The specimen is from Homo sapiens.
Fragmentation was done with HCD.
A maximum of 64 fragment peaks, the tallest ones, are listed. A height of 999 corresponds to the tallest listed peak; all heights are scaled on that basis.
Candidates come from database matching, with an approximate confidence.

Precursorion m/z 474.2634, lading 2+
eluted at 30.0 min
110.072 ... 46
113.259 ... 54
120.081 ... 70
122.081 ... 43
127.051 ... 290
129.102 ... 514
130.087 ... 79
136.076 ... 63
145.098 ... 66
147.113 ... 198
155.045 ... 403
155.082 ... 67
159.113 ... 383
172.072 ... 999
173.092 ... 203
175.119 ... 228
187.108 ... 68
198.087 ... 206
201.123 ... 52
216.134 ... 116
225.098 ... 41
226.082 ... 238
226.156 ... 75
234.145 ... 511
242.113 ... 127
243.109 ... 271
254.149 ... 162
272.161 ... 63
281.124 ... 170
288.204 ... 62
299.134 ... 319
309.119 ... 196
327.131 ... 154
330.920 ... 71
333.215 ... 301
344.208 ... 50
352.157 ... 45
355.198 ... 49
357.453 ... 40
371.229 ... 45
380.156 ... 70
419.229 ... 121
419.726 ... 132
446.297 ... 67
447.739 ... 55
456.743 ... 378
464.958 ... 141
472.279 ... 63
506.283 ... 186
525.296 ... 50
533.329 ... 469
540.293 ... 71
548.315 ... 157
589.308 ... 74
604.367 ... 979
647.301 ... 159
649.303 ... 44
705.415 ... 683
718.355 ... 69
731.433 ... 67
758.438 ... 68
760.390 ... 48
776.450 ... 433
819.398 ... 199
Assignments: 129.102 y1-18; 130.087 y1-17; 145.098 int(AT-28); 147.113 y1; 155.045 b2-17; 155.082 int(AT-18); 159.113 int(VS-28); 172.072 b2; 173.092 int(AT); 187.108 int(VS); 201.123 int(SL); 216.134 y2-18; 225.098 b3-18; 226.082 b3-17; 234.145 y2; 243.109 b3; 254.149 int(ASL-18); 272.161 int(ASL); 327.131 b4-17; 333.215 y3; 344.208 y7-18^2; 371.229 int(ASLV); 446.297 y4; 533.329 y5; 604.367 y6; 705.415 y7; 758.438 y8-18; 776.450 y8
Peptide candidates:
1) GNATASLVSK | 0.99
Calculated monoisotopic mass: 946.5084 Da | Mass error: +4.1 ppm | Explained intensity: 64% | Bond coverage: 8 of 9 | Organism: Homo sapiens | Measured neutral mass: 946.512 Da